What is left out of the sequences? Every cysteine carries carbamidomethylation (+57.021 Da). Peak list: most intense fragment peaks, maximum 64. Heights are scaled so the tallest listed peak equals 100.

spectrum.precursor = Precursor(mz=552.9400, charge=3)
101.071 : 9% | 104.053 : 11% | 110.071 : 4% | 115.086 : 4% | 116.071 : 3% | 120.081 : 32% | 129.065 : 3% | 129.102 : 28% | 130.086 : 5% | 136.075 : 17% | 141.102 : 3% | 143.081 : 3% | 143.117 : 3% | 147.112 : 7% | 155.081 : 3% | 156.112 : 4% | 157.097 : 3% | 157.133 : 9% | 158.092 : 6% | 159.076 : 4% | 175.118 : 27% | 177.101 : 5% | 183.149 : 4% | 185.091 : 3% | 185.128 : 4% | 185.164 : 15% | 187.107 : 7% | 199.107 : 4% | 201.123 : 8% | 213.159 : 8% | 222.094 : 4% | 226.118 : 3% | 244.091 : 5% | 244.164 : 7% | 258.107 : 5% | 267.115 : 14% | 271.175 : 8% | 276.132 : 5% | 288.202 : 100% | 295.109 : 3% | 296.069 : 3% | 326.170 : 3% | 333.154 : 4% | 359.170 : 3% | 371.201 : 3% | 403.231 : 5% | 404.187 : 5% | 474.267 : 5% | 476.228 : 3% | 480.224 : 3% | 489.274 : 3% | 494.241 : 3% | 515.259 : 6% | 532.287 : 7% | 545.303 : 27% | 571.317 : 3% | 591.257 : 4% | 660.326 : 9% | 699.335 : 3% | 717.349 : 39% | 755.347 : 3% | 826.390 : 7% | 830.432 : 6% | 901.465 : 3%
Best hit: MYKGFQALGDAADIR as its M+1 isotope (0.85)
Elemental formula: C73H114N20O22S
Calculated mass: 1654.8137 Da
Share of listed intensity explained: 67%
Cleavages seen: 11 of 14
Protein match: Metalloproteinase inhibitor 1 (TIMP1, P01033)
Position in protein: 68-82
Fragment matches:
Q immonium	101.071
M immonium	104.053
int. AA-28	115.086
F immonium	120.081
Y immonium	136.075
int. AA	143.081
int. AL-28	157.133
y1-17	158.092
y1	175.118
int. AL	185.128
int. GDA	244.091
int. DAA	258.107
a2	267.115
y2-17	271.175
int. FQ	276.132
y2	288.202
b2	295.109
int. GFQ	333.154
y3	403.231
y4	474.267
b4	480.224
y5	545.303
y6	660.326
y7-18	699.335
y7	717.349
b6	755.347
b7	826.390
y8	830.432
y9	901.465

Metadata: Taxonomy: Homo sapiens. Experimental condition: strain: HUVEC (primary human umbilical vein endothelial cells); material: cell culture supernatant (secretome); treatment: interleukin-1 beta; method: shotgun LC-MS/MS, Q Exactive. Digested with trypsin. Frag. method: HCD.